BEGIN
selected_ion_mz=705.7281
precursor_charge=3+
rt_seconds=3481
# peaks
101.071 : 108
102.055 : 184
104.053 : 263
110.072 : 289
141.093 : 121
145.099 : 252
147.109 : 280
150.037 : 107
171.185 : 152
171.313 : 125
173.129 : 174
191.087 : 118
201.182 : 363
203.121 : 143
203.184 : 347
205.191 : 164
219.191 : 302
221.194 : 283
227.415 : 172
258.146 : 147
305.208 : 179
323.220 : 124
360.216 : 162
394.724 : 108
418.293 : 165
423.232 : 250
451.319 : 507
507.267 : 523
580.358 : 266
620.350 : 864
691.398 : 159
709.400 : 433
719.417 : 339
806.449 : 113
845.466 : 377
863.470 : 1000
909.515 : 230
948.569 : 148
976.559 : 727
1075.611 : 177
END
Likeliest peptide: [+304.2054]-SN[+0.9840]LVSGLVMSIEEK[+304.2054]
P(correct): 98%
Runners-up: -
Theoretical neutral mass: 2114.1754 Da
Mass error: -6.1 ppm
Matched intensity: 58%
Cleavages seen: 11 of 13
Assignments:
102.055: immonium E
104.053: immonium M
305.208: intact tag
451.319: y1
507.267: b2
580.358: y2
620.350: b3
691.398: y3-H2O
709.400: y3
719.417: b4
806.449: b5
845.466: b6-H2O
863.470: b6
909.515: y5
976.559: b7
1075.611: b8

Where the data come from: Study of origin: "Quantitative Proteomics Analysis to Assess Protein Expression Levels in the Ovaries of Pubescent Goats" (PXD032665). Sample origin: Capra hircus. The sample: strain: Anhui white goat; material: ovary; itraq mix: prepubertal and pubertal ovaries. Peptides were produced with trypsin as the protease. Mass spectrometer used: Q Exactive HF.